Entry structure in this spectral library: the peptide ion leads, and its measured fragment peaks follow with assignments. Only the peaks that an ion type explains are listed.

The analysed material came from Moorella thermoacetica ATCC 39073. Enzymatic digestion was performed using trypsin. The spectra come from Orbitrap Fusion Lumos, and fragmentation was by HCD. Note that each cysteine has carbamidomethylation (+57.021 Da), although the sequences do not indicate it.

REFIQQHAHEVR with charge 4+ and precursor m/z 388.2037
120.081   30 "immonium F"
158.093   20 "y1-NH3"
175.119   100 "y1"
274.188   41 "y2"
286.152   53 "b2"
374.697   13 "y6 2+"
403.231   17 "y3"
430.216   11 "y7-NH3 2+"
433.220   69 "b3"
494.244   17 "y8-NH3 2+"
518.314   11 "a4"
540.292   35 "y4"
546.305   16 "b4"
574.296   95 "b9 2+"
611.328   42 "y5"
748.387   14 "y6"
How sure: firm

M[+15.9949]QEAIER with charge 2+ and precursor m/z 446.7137
158.093   22 "y1-NH3"
175.119   100 "y1"
212.103   5 "b2-CH4SO"
259.075   5 "b2-NH3"
276.102   5 "b2"
287.133   6 "y2-NH3"
304.162   17 "y2"
414.714   5 "prec-CH4SO 2+"
417.248   15 "y3"
488.284   36 "y4"
599.316   7 "y5-H2O"
617.327   37 "y5"
728.359   24 "y6-NH3"
745.386   9 "y6"
How sure: firm

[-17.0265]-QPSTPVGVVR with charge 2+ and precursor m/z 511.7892
175.119   23 "y1"
181.098   8 "a2"
209.092   16 "b2"
274.187   11 "y2"
313.703   22 "y6 2+"
379.161   13 "b4-H2O"
430.278   34 "y4"
529.349   8 "y5"
626.399   100 "y6"
814.478   9 "y8"
How sure: good

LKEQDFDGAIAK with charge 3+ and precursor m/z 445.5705
120.081   100 "immonium F"
129.102   76 "y1-H2O"
130.087   27 "y1-NH3"
147.113   64 "y1"
218.150   43 "y2"
242.186   20 "b2"
331.233   19 "y3"
402.272   13 "y4"
459.293   32 "y5"
574.319   49 "y6"
614.313   27 "b5"
How sure: firm